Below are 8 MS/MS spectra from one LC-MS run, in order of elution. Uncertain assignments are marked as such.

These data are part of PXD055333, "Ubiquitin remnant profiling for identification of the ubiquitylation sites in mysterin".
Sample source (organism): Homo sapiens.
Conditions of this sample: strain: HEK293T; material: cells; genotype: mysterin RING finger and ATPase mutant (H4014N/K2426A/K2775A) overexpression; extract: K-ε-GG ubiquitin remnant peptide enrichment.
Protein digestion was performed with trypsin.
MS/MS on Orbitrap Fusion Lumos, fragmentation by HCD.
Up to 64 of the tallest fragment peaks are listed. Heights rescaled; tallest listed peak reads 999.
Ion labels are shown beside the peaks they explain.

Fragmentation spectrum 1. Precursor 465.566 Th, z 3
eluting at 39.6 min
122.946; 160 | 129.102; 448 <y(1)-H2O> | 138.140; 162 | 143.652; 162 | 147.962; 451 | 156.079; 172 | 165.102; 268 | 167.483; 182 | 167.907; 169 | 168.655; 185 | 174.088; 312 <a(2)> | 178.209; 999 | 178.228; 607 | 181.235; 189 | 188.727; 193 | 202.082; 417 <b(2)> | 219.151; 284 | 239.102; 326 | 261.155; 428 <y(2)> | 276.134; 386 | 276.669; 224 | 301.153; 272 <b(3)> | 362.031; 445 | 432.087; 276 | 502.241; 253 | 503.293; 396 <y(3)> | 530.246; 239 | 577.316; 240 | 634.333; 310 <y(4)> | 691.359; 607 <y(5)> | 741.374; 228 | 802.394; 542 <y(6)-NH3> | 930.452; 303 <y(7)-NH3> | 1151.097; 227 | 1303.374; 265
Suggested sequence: NSVFQQGMK(gg)NK
Probability correct: 99%
Runners-up: none close
Chemical formula: C58H95N19O19S | Calculated mass: 1393.6772 Da | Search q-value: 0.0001 | Precursor neutral mass: 1393.676 Da

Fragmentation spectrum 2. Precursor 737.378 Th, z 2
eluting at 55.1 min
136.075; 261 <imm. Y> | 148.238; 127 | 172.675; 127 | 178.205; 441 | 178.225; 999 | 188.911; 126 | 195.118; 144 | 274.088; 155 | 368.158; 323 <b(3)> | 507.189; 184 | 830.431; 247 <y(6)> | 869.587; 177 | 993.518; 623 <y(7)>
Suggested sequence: GFYIYQEGVK(gg)R
Probability correct: 90%
Runners-up: none close
Chemical formula: C68H100N18O19 | Calculated mass: 1472.7412 Da | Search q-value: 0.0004 | Precursor neutral mass: 1472.741 Da

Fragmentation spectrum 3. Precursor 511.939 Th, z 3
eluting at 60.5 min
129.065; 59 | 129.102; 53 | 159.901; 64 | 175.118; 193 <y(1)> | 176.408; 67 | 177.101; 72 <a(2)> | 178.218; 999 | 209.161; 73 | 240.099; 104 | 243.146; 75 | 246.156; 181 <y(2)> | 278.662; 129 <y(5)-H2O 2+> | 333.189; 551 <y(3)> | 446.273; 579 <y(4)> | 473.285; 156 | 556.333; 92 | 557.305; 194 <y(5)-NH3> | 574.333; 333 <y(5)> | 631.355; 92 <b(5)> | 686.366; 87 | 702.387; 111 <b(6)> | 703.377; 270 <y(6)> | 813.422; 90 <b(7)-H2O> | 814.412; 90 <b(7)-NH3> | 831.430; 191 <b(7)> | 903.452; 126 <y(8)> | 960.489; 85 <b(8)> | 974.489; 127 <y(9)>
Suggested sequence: FGIK(gg)AAEEQLSAR
Probability correct: 99%
Runners-up: none close
Chemical formula: C66H108N20O22 | Calculated mass: 1532.7947 Da | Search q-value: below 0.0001 | Precursor neutral mass: 1532.795 Da

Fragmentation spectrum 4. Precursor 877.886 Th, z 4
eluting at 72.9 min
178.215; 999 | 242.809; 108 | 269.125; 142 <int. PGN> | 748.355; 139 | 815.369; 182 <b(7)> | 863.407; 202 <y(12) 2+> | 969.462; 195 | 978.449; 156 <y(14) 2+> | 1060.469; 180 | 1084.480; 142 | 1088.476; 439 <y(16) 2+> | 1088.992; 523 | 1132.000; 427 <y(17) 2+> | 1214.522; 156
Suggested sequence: NVHTTDFPGNYSGYDDAWDQDRFEK(gg)NFR
Probability correct: 60%
Runners-up: none close
Precursor neutral mass: 3507.515 Da

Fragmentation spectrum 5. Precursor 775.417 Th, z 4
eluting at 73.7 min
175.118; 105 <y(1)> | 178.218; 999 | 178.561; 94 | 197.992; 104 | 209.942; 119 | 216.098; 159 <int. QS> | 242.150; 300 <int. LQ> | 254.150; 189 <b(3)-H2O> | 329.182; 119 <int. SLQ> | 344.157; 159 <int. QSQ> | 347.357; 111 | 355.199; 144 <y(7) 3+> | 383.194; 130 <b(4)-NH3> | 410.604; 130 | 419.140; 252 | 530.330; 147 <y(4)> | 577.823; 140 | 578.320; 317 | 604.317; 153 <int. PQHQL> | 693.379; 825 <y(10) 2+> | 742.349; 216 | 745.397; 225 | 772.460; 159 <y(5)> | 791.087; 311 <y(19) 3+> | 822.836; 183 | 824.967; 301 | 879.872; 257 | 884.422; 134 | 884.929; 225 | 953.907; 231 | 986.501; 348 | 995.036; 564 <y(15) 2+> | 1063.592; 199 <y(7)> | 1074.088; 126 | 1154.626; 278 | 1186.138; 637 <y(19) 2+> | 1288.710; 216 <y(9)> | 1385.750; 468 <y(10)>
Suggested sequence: ASLQSQLPEGVPQHQLPPQYQK(gg)ILER
Probability correct: 90%
Runners-up: none close
Chemical formula: C137H220N40O42 | Calculated mass: 3097.6309 Da | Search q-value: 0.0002 | Precursor neutral mass: 3097.639 Da

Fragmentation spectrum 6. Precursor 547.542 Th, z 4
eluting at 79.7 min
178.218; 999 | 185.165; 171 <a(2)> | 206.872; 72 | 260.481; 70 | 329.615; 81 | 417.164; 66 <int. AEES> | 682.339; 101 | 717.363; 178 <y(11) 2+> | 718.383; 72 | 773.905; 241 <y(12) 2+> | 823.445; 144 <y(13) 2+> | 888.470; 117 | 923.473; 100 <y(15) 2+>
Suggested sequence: VLEAEVLALK(gg)MAEESERR
Probability correct: 60%
Runners-up: none close
Precursor neutral mass: 2186.139 Da

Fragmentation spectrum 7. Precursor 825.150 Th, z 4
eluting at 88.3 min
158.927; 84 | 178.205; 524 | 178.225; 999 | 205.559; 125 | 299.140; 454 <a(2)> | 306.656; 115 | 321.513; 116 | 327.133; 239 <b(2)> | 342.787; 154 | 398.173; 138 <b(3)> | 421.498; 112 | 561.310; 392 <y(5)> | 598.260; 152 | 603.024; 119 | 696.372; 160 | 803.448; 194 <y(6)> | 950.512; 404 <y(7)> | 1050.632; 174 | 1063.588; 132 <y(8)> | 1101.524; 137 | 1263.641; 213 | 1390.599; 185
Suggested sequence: YYAVNYPLRDGIDDESYEAIFK(gg)PVMSK
Probability correct: 60%
Runners-up: none close
Precursor neutral mass: 3296.571 Da

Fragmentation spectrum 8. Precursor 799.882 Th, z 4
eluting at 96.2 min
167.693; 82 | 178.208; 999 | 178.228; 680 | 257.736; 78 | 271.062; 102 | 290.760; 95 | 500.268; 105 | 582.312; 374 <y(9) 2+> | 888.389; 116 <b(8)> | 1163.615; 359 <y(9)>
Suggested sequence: MSNWQGAIDSC(cam)LEALELDPSNTK(gg)ALYR
Probability correct: 60%
Runners-up: none close
Precursor neutral mass: 3195.499 Da